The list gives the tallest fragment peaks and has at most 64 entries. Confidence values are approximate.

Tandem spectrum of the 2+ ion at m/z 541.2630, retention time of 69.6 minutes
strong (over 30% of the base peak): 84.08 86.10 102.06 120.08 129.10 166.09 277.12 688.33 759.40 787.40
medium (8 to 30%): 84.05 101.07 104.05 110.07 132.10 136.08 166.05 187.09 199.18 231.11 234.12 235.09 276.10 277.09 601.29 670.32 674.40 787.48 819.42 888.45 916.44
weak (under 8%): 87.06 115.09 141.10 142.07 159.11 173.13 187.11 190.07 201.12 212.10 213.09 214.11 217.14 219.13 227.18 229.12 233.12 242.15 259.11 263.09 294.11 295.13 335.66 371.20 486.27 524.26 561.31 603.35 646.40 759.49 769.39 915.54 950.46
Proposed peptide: RESLDSVEF - 99%
Molecular formula: C46H72N12O18
Share of listed intensity explained: 58%
Bonds covered: 5 of 8
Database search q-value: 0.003
Source protein: SCL-interrupting locus protein (STIL, Q15468)
Position in protein: 178-186
Precursor neutral mass: 1080.511 Da
Residues whose order the peaks leave open: R1-L4
Annotation: 166.09 -> y1, 295.13 -> y2, 486.27 -> b4, 601.29 -> b5, 688.33 -> b6, 787.40 -> b7, 916.44 -> b8, 277.12 -> y2-H2O, 670.32 -> b6-H2O, 335.66 -> b6-H2O++, 769.39 -> b7-H2O, 759.40 -> a7, 888.45 -> a8, 159.11 -> int SV-CO, 173.13 -> int SL-CO, 187.11 -> int SV, 201.12 -> int SL, 229.12 -> int LD, 84.05 -> immonium E-H2O, 86.10 -> immonium L/I, 102.06 -> immonium E, 120.08 -> immonium F

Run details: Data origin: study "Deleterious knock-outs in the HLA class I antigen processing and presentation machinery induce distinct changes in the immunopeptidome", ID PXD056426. The origin of the sample is Homo sapiens. Experimental condition: strain: HAP1; material: cultured cells; extract: HLA class I immunopeptides (W6/32 immunoprecipitation). Data were acquired on peptides that had not been treated with a protease. Fragmentation: HCD; instrument: Q Exactive HF.